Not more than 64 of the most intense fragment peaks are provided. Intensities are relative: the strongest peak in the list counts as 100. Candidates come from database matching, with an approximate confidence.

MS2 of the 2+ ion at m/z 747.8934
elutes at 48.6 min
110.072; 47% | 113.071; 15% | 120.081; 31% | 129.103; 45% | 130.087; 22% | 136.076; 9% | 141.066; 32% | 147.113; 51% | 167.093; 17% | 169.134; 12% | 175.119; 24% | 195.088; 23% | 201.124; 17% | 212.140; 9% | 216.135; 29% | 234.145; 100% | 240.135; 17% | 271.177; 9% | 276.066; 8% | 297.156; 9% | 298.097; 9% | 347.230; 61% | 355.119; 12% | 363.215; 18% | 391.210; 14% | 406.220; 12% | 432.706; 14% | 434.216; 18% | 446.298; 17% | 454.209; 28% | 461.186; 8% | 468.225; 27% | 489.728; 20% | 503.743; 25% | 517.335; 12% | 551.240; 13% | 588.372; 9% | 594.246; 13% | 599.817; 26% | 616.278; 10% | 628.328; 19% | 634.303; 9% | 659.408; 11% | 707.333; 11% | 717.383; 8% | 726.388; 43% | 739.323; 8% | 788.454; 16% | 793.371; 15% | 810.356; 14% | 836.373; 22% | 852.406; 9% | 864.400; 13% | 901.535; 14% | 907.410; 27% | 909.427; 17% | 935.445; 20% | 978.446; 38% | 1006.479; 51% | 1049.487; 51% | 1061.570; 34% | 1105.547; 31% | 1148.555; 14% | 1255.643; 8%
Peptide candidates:
- (+43.01)-PVGHC(+57.02)LEAAAVLSK (0.99)
Elemental formula: C64H107N19O20S
Precursor error: +4.1 ppm
Explained intensity: 67%
Cleavages seen: 13 of 13
From protein: Pyruvate dehydrogenase E1 component subunit beta, mitochondrial (PDHB, P11177)
Protein positions: 245-258
Order taken from the database: none
Peak labels: immonium H 110.07; a1 113.07; y1-H2O 129.10; y1-NH3 130.09; b1 141.07; y1 147.11; internal-GH-CO 167.09; internal-GH 195.09; internal-LS 201.12; a2 212.14; y2-H2O 216.14; y2 234.15; b2 240.14; b3 297.16; internal-HC(+57.02) 298.10; y3 347.23; internal-GHC(+57.02) 355.12; a4 406.22; b4 434.22; y4 446.30; b8^2 454.21; b9^2 489.73; y5 517.34; y6 588.37; b5 594.25; y11^2 599.82; y12^2 628.33; y7 659.41; b6 707.33; y8 788.45; b7 836.37; y9 901.54; b8 907.41; b9 978.45; b10 1049.49; y10 1061.57; b11 1148.56; y12 1255.64

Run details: The specimen is from Homo sapiens. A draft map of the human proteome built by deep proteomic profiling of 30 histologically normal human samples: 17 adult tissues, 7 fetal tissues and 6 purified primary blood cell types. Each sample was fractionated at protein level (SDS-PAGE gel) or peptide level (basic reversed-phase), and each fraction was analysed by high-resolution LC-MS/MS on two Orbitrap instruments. Conditions of this sample: clinical group: histologically normal; time: adult; material: kidney; extract: basic reversed-phase peptide fractionation; method: basic reversed-phase fractionation, LTQ Orbitrap Velos; fraction: 21. Proteins were cut into peptides with trypsin. Acquired with HCD fragmentation.